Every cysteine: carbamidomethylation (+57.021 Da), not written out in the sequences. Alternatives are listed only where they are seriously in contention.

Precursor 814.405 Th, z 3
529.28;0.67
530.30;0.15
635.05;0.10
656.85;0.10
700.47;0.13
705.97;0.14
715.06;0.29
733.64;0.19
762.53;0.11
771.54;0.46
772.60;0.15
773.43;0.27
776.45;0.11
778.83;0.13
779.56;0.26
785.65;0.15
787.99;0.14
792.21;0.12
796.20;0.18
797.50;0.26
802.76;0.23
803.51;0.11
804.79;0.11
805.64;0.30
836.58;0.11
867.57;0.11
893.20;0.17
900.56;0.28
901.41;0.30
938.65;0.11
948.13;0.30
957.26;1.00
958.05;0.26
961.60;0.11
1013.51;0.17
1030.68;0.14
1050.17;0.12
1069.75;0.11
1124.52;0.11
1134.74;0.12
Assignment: ELTPPRQDTFSGVLENQPQER, probability 0.90
Modified residues: none | Molecular formula: C104H165N31O37 | Monoisotopic mass: 2440.1983 Da | Bonds covered: 5 of 20 | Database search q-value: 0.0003 | Order not fixed by the main ion series: E1-V13, E15-N16, P18-Q19, E20-R21
Peak assignments:
| m/z | ion |
|---|---|
| 529.28 | y(4) |
| 530.30 | y(4) isotope |
| 715.06 | b(13)++ |
| 771.54 | y(6) or b(14)++ |
| 893.20 | b(16)++ |
| 900.56 | y(7) |
| 948.13 | b(17)-H2O++ |
| 957.26 | b(17)++ |
| 1013.51 | y(8) |
| 1069.75 | b(19)++ |

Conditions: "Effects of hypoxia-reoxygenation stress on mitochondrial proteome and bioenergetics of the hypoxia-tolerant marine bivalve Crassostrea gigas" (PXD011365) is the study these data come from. Species sampled: Magallana gigas. Sample conditions: material: gill mitochondria; extract: phosphoprotein-enriched mitochondrial proteins. The peptides come from proteins digested with trypsin. Fragment tolerance: 0.5 m/z.